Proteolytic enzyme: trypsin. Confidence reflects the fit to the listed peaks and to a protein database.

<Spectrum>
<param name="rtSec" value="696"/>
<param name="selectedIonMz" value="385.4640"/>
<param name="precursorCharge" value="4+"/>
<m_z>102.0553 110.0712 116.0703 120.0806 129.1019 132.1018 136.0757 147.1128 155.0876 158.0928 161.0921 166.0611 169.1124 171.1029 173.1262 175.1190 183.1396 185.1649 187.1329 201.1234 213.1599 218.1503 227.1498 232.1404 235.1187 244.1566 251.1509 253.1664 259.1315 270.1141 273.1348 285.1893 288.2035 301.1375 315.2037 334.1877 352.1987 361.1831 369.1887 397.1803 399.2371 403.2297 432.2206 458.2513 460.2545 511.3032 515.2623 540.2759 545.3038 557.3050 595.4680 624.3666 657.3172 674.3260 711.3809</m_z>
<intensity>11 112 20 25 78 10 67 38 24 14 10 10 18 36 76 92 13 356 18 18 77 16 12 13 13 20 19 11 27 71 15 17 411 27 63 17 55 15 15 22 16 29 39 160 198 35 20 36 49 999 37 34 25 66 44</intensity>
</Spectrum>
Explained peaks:
* 147.1128 = y1 +K
* 218.1503 = y2 +A
* 315.2037 = y3 +P
* 711.3809 = y7
* 352.1987 = b3 +TIH
* 515.2623 = b4 +Y
* 458.2513 = b8^2+
* 129.1019 = y1-H2O
* 201.1234 = y2-NH3
* 334.1877 = b3-H2O
* 110.0712 = immonium H
* 136.0757 = immonium Y
Call: TIHYISLSTAHPAK
Estimated confidence: confident, 99%
Formula: C70H111N19O20
Calculated mass: 1537.8253 Da
Share of listed intensity explained: 18%
Bond coverage: 7 of 13
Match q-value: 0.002